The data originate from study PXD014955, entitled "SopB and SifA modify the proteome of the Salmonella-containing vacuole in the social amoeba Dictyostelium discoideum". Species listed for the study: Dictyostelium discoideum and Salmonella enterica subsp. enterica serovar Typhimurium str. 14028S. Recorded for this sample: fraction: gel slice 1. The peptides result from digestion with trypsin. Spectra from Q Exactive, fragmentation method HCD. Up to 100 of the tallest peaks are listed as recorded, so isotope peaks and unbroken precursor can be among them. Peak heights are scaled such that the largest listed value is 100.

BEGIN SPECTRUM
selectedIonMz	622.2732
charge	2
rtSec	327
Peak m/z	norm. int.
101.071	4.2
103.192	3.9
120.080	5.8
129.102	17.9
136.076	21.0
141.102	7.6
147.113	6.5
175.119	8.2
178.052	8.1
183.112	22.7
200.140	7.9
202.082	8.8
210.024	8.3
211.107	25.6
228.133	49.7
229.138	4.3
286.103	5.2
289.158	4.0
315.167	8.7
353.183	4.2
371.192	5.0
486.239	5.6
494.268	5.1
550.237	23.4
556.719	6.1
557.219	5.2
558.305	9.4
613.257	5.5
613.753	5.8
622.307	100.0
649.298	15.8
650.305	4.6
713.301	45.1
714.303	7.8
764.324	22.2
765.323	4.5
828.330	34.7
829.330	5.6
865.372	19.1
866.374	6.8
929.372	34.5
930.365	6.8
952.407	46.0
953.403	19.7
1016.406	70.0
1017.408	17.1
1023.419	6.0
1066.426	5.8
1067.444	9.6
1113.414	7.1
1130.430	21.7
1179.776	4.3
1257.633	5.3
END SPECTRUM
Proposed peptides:
1. INSTDYNM(ox)NR (prob. 99%)
Monoisotopic mass: 1242.5299 Da; Error: +1.6 ppm; Share of listed intensity explained: 67%; Bond coverage: 7 of 9; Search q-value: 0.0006; Protein: Threonine/serine exporter-like N-terminal domain-containing protein (DDB_G0284135, Q54Q20); Location: 587-596; Protein's organism: Dictyostelium discoideum; Observed mass: 1242.532 Da
Identified fragments: 136.08: imm Y, 175.12: y1, 200.14: a2, 202.08: internal-NS, 211.11: b2-NH3, 228.13: b2, 229.14: b2 M+1, 289.16: y2, 315.17: b3, 486.24: y4-CH4SO, 550.24: y4, 556.72: y9-H2O²⁺, 557.22: y9-H2O²⁺ M+1, 613.26: p-H2O²⁺, 613.75: p-NH3²⁺, 649.30: y5-CH4SO, 650.31: y5-CH4SO M+1, 713.30: y5, 714.30: y5 M+1, 764.32: y6-CH4SO, 765.32: y6-CH4SO M+1, 828.33: y6, 829.33: y6 M+1, 865.37: y7-CH4SO, 866.37: y7-CH4SO M+1, 929.37: y7, 952.41: y8-CH4SO, 953.40: y8-CH4SO M+1, 1016.41: y8, 1017.41: y8 M+1, 1113.41: y9-NH3